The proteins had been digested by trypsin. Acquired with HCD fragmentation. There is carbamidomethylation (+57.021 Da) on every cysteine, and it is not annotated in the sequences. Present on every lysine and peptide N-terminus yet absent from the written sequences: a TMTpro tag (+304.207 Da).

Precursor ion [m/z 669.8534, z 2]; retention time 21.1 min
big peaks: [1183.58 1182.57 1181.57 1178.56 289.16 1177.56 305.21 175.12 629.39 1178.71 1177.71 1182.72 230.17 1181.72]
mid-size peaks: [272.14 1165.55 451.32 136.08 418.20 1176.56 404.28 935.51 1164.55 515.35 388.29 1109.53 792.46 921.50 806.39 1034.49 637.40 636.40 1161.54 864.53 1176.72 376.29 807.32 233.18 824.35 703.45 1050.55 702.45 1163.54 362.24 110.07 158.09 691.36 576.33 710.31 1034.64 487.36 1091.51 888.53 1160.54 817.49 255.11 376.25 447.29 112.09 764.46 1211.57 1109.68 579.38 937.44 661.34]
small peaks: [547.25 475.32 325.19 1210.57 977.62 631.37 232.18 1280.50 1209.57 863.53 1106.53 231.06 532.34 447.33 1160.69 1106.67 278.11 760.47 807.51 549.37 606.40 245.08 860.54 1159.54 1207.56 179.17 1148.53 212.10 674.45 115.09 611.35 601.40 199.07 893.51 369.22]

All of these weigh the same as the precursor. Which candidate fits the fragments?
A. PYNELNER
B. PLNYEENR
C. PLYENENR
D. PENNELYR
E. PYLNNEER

Option B.

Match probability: 99%
Fragment ions:
175.12  y1
289.16  y2
418.20  y3
547.25  y4
710.31  y5
824.35  y6
937.44  y7
515.35  b2
629.39  b3
792.46  b4
921.50  b5
1050.55  b6
158.09  y1-NH3
272.14  y2-NH3
807.32  y6-NH3
487.36  a2
601.40  a3
764.46  a4
893.51  a5
661.34  precursor-NH3++
112.09  imm R-NH3
136.08  imm Y
305.21  whole tag